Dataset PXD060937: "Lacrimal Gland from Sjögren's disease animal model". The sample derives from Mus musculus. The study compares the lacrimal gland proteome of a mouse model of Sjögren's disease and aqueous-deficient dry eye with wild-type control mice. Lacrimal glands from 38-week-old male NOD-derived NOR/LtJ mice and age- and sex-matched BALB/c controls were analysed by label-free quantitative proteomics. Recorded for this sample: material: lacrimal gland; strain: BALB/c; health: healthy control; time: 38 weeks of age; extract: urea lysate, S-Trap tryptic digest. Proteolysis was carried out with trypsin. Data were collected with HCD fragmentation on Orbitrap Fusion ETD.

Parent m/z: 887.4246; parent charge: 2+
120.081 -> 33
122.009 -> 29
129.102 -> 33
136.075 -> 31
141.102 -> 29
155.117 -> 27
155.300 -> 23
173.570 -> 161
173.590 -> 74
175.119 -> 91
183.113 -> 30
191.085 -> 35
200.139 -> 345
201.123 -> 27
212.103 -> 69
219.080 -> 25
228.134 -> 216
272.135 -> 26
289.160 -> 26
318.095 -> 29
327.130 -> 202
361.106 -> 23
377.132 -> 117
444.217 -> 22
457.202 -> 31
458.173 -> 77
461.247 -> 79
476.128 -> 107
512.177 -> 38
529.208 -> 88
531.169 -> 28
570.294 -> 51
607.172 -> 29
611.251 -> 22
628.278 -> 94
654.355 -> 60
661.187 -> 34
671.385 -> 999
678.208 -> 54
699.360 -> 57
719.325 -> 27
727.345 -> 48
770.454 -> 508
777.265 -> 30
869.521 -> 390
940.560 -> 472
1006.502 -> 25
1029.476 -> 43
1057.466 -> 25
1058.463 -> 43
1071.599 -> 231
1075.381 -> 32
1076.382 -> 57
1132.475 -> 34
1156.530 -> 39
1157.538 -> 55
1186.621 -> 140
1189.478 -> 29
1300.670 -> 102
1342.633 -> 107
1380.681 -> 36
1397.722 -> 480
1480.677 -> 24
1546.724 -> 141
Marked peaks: 175.12 is y1, 289.16 is y2, 461.25 is y4, 671.39 is y6, 770.45 is y7, 869.52 is y8, 940.56 is y9, 1071.60 is y10, 1186.62 is y11, 1300.67 is y12, 1397.72 is y13, 699.36 is y13 2+, 1546.72 is y14, 228.13 is b2, 377.13 is b3, 272.14 is y2-NH3, 444.22 is y4-NH3, 654.36 is y6-NH3, 200.14 is a2, 212.10 is internal PN, 327.13 is internal PND, 458.17 is internal PNDM, 476.13 is internal C[Methylthio]PND, 529.21 is internal PNDMA, 628.28 is internal PNDMAV
Leading candidate: NIC[Methylthio]PNDMAVVPITANR, 99%
PTMs: methylthio (MMTS) blocking on C3
Formula: C73H124N22O23S3
Calculated monoisotopic mass: 1772.8372 Da
Share of listed intensity explained: 77%
Bond coverage: 12 of 15
Protein match: Prolactin-inducible protein homolog (Pip, P02816)
Measured neutral mass: 1772.835 Da